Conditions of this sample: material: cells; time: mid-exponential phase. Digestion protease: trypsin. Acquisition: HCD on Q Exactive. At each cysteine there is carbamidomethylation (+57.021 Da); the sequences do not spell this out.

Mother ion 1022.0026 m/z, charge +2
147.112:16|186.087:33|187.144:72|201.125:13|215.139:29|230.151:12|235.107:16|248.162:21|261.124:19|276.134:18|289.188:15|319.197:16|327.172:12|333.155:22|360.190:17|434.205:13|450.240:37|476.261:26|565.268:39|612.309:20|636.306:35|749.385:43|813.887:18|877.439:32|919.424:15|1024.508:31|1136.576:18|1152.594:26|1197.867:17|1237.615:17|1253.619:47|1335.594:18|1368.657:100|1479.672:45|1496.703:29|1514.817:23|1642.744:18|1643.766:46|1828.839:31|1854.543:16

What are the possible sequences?
1. TIGQFQN[+0.9840]TQFQLADMATK, probability 98%

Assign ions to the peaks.
147.112	y(1)
186.087	int(GQ)
187.144	a(2)
215.139	b(2)
230.151	y(2)-H2O
248.162	y(2)
276.134	int(QF)
319.197	y(3)
333.155	int(GQF)
450.240	y(4)
565.268	y(5)
636.306	y(6)
749.385	y(7)
813.887	y(14)-NH3++
877.439	y(8)
1024.508	y(9)
1152.594	y(10)
1253.619	y(11)
1368.657	y(12)
1479.672	y(13)-NH3
1496.703	y(13)
1643.766	y(14)
1828.839	y(16)